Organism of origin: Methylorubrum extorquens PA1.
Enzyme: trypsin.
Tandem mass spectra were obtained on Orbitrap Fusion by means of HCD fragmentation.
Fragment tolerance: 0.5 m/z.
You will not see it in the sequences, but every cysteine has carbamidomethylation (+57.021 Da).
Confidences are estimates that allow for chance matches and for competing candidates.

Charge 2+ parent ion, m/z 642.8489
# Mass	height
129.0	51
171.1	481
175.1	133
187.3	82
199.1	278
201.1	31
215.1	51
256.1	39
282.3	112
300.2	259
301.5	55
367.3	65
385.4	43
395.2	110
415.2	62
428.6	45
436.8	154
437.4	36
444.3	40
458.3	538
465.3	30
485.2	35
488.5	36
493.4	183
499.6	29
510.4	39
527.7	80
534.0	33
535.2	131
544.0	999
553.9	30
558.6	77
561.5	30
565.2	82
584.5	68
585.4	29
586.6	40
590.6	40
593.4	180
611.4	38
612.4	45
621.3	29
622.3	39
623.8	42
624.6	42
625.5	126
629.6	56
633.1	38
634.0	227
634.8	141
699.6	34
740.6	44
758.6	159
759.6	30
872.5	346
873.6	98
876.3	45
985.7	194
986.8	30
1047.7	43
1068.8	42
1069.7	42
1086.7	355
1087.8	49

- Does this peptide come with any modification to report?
  Modifications to report: none.

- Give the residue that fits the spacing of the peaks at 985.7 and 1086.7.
  Observed 101.0, residue mass 101.0, matched to threonine (T).

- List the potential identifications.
  VVTLNDGKPGER (confident)

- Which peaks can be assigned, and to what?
  y1 at 175.1 | y4 at 458.3 | y5 at 586.6 | y7 at 758.6 | y8 at 872.5 | y8²⁺ at 436.8 | y9 at 985.7 | y9²⁺ at 493.4 | y10 at 1086.7 | y10²⁺ at 544.0 | y11²⁺ at 593.4 | b2 at 199.1 | b3 at 300.2 | b7 at 699.6 | y7-H2O at 740.6 | y10-H2O at 1068.8 | y10-NH3 at 1069.7 | b3-H2O at 282.3 | b4-H2O at 395.2 | b5-NH3 at 510.4 | a2 at 171.1 | a4 at 385.4 | b6-NH3 or y6-H2O at 625.5 | precursor-H2O²⁺ at 634.0 | precursor-NH3²⁺ at 634.8 | y7+i at 759.6 | y8+i at 873.6 | y9+i at 986.8 | y10+i at 1087.8

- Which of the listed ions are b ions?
  b2, b3 and b7.

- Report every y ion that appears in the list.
  y1, y4, y5, y7, y8, y9, y10 and y11.